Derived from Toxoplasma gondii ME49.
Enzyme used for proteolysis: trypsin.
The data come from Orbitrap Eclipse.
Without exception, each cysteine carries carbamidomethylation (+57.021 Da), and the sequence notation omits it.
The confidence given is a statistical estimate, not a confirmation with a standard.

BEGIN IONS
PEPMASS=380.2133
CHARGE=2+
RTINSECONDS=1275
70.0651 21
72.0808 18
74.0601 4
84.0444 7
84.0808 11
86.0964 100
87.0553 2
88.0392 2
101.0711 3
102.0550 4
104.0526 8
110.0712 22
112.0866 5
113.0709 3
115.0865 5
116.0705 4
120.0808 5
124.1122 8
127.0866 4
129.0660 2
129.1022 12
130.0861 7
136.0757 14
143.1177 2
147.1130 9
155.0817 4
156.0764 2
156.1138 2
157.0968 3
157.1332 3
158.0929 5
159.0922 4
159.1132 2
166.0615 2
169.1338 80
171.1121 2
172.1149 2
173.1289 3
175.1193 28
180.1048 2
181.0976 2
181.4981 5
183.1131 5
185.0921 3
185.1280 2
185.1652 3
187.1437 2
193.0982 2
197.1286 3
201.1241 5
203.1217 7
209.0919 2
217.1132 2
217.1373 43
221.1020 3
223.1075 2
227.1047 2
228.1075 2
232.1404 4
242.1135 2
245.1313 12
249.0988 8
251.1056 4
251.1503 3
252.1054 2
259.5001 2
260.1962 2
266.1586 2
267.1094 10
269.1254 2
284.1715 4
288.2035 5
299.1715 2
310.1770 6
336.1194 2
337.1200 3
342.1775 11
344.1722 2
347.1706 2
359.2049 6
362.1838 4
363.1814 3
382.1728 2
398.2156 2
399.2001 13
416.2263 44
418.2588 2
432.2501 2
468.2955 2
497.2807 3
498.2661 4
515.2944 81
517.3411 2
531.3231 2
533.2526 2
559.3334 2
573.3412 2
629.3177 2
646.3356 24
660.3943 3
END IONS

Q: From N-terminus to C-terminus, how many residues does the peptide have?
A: The peptide is 7 residues long.

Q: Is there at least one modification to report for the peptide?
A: No modification to report.

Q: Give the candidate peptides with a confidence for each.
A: LMVGPSR
Confidence in the match: almost certain, 99%

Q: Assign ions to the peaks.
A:
70.0651 → imm P
72.0808 → imm V
86.0964 → imm L/I
104.0526 → imm M
112.0866 → imm R-NH3
127.0866 → int GP-CO
129.1022 → int VG-CO
155.0817 → int GP
157.0968 → int VG
158.0929 → y1-NH3
175.1193 → y1
185.0921 → int PS
217.1373 → a2
242.1135 → int GPS
245.1313 → b2
342.1775 → y3-NH3
359.2049 → y3
398.2156 → y4-H2O
399.2001 → y4-NH3
416.2263 → y4
497.2807 → y5-H2O
515.2944 → y5
646.3356 → y6

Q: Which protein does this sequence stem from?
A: NADPH--hemoprotein reductase (TGME49_219630, S8G8K4), residues 377 to 383.

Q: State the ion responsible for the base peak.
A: Ion imm L/I is the peak at m/z 86.0964: the immonium ion of leucine or isoleucine.

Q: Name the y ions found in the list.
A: y1, y3, y4, y5 and y6.

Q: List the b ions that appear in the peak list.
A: b2.